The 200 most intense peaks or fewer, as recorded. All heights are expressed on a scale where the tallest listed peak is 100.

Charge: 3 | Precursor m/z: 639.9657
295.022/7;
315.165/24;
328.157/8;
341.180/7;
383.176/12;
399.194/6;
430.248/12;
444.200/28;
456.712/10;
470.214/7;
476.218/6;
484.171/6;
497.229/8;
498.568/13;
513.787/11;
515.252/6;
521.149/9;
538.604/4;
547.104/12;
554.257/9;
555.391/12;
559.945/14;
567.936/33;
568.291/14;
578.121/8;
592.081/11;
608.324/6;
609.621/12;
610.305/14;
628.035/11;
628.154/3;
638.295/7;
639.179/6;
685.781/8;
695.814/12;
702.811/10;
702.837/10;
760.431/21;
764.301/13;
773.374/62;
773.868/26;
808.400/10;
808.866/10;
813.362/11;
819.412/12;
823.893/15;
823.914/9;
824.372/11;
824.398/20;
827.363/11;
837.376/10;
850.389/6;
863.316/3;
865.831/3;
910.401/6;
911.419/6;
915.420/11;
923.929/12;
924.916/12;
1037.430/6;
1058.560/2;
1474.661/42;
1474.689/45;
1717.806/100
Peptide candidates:
1) AEATAAGAEHVGADDLYEK - favoured, 80%
Neutral mass: 1916.875 Da
Assignments: {"1717.806": "y17", "773.374": "y15++", "1474.689": "y14", "444.200": "b5", "315.165": "internal ATAA", "824.398": "y16++ isotope", "823.893": "y16++", "923.929": "y18++", "383.176": "y6-NH3++", "915.420": "y18-NH3++", "554.257": "b7-H2O", "497.229": "b6-H2O", "638.295": "y11++", "910.401": "y8", "515.252": "b6", "850.389": "y17-H2O++"}

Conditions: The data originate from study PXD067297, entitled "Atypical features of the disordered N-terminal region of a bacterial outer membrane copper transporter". The biological material was derived from Caulobacter vibrioides NA1000. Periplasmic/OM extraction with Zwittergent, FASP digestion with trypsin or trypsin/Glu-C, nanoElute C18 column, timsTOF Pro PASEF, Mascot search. Conditions of this sample: strain: NA1000; medium: PYE. Digest: trypsin. For these measurements the instrument was timsTOF Pro.